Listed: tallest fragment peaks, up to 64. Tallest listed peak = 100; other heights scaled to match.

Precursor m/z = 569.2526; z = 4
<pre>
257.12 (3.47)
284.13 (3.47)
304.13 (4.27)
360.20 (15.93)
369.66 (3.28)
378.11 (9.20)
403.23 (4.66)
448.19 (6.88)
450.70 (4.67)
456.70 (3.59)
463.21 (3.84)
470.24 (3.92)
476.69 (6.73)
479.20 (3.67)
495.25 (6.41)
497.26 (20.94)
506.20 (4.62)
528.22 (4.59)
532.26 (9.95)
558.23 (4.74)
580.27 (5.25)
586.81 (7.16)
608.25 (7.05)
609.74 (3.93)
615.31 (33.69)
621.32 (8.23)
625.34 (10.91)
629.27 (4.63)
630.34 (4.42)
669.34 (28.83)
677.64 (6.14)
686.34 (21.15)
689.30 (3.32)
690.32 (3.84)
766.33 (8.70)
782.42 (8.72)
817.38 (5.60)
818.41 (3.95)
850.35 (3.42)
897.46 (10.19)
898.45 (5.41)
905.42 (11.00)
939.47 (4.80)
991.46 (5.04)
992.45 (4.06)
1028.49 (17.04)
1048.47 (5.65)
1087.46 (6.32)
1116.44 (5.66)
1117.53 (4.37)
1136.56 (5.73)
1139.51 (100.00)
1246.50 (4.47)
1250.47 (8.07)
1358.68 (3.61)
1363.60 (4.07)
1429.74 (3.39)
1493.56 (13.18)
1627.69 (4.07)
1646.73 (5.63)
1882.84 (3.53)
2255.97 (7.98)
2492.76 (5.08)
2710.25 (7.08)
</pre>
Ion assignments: 360.20 [y3 +QGR]; 497.26 [y4 +H]; 669.34 [y6 +TA]; 782.42 [y7 +L]; 897.46 [y8 +D]; 1028.49 [y9 +M]; 580.27 [y10^2+ +M]; 690.32 [y12^2+ +GY]; 677.64 [y17^3+]; 528.22 [b4]; 629.27 [b5 +T]; 766.33 [b6 +H]; 448.19 [b7^2+ +E]; 476.69 [b8^2+ +G]; 558.23 [b9^2+ +Y]; 1246.50 [b10 +M]; 1627.69 [y14-H2O]
Peptide: DQFHTHEGYMMDLTAHQGR
Probability correct: 99%
Molecular formula: C96H140N30O31S2
Monoisotopic mass: 2272.9742 Da
Mass error: +3.1 ppm
Cleavages seen: 13 of 18
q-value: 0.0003
Protein match: Dystrophin (DMD, P11532)
Species: Homo sapiens
Observed mass: 2272.981 Da
Order taken from the database: D1-Q2, F3-H4, T14-A15, Q17-R19

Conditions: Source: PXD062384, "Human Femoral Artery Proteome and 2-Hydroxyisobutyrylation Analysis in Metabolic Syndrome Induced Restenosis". The sample was sourced from Homo sapiens. Protein cleavage by trypsin. Instrument | timsTOF Pro. Fragments with a clear isotope pattern were recalculated as singly charged ions.